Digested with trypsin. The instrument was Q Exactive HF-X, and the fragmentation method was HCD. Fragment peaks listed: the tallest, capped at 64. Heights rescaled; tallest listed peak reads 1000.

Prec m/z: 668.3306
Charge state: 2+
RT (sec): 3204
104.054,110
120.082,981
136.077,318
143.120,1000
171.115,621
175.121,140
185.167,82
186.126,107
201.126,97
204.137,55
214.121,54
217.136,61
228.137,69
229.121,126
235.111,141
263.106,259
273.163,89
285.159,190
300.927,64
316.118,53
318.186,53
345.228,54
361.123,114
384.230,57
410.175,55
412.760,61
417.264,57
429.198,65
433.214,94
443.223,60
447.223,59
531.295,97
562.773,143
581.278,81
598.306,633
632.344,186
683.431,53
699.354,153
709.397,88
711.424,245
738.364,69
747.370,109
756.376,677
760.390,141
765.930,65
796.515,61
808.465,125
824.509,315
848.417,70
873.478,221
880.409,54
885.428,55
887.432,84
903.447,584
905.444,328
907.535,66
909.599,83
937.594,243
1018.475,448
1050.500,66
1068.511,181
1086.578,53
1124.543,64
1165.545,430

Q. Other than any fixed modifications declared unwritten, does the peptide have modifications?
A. No modification to report.

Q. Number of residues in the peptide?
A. Length: 11 residues.

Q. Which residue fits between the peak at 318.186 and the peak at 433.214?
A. The gap equals 115.028 and corresponds to aspartate (D), which has a residue mass of 115.027.

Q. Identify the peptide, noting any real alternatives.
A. {"AVFDFGTPYYR": "99%"}

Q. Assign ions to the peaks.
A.
120.082: immonium F
136.077: immonium Y
143.120: a(2)
171.115: b(2)
175.121: y(1)
235.111: int FD-CO
263.106: int FD
318.186: b(3)
410.175: int FDF
433.214: b(4)
443.223: y(7)-H2O^2
581.278: y(4)-NH3
598.306: y(4)
699.354: y(5)
738.364: y(6)-H2O
756.376: y(6)
885.428: y(7)-H2O
903.447: y(7)
1018.475: y(8)
1165.545: y(9)
Probable second peptide in the scan: SGRPISILLYGTDTGELGR (3+, m/z 669.04): y(3) 345.228, y(5) 531.295, y(6) 632.344, b(7) 711.424, y(7) 747.370, b(8) 824.509, y(8) 848.417, y(9) 905.444, b(9) 937.594, y(10) 1068.511